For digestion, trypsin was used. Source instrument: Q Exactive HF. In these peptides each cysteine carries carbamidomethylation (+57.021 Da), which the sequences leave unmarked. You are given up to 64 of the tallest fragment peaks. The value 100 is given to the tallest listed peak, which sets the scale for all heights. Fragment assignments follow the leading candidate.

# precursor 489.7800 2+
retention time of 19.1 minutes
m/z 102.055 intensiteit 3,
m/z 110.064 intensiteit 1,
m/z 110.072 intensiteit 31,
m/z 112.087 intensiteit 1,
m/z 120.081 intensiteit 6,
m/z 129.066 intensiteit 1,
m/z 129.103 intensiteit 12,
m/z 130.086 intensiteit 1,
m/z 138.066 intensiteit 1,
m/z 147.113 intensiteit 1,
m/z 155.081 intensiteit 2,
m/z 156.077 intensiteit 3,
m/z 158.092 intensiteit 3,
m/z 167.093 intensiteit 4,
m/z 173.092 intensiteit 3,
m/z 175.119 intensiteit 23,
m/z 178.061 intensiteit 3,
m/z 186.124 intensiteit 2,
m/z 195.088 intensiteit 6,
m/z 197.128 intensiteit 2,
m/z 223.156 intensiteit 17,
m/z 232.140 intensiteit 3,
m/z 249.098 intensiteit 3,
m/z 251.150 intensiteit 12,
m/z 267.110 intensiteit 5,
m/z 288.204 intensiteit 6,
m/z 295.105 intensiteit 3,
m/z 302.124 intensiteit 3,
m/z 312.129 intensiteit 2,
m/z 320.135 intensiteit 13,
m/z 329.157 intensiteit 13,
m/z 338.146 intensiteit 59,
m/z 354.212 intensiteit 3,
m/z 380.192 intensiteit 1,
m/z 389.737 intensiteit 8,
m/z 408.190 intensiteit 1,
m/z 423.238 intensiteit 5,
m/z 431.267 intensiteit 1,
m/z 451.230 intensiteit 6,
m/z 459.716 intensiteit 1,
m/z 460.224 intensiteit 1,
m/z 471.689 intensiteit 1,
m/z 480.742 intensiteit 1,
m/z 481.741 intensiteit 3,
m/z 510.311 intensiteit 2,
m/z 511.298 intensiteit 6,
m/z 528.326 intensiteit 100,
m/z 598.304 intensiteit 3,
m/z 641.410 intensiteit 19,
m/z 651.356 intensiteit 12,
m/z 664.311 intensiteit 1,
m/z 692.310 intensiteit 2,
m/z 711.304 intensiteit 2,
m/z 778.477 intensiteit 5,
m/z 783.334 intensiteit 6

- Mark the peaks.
  175.119 is y1, 528.326 is y5, 641.410 is y6, 389.737 is y7++, 338.146 is b3, 451.230 is b4, 158.092 is y1-NH3, 511.298 is y5-NH3, 320.135 is b3-H2O, 173.092 is a2, 423.238 is a4, 129.066 is internal-AG, 186.124 is internal-GK, 223.156 is internal-HI-CO, 249.098 is internal-EH-H2O, 251.150 is internal-HI, 267.110 is internal-EH, 354.212 is internal-PAGK, 380.192 is internal-EHI, 102.055 is imm. E, 110.072 is imm. H, 112.087 is imm. R-NH3

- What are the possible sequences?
  AEHIPAGKR
Match probability: 99%

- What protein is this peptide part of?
  PDZ and LIM domain protein 5 (PDLIM5, Q96HC4), residues 408 to 416.